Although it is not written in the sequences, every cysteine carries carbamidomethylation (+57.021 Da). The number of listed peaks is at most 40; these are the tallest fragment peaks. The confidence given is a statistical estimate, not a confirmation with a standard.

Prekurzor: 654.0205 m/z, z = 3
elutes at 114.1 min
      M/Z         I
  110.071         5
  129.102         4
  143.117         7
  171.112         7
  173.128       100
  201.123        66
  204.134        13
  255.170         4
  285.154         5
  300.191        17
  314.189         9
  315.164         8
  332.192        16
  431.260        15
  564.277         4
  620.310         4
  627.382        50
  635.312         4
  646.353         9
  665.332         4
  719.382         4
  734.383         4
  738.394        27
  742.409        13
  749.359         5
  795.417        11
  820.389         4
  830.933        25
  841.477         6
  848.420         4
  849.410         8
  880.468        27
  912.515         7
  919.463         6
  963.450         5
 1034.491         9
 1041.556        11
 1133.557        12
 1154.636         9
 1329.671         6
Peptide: SLVANPSHLEAVDPVVQGK
Confidence: 0.99
Modifications: none | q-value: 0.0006 | Protein's organism: Homo sapiens | Specificity: one end was not made by the enzyme | Stretches of unproven order: S1-L2, P6-S7, P14-V15, G18-K19
Ions assigned: 173.128 a2, 201.123 b2, 627.382 y6, 880.468 y17++, 738.394 y14++, 830.933 y16++, 300.191 b3, 332.192 y3, 431.260 y4, 742.409 y7, 204.134 y2, 1041.556 y10, 795.417 y15++, 646.353 y12++, 1154.636 y11, 315.164 y3-NH3, 912.515 y9, 171.112 internal-VA, 143.117 internal-VA-CO, 841.477 y8, 110.071 imm. H, 285.154 internal-VAN, 564.277 internal-PSHLE, 129.102 y1-H2O, 635.312 internal-PSHLEA

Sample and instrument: This sample is of Homo sapiens origin. Recorded for this sample: material: brain; extract: sarkosyl-insoluble fraction; method: label-free LC-MS/MS, Q Exactive Plus. The proteins were cleaved with trypsin. Precursors were fragmented using HCD.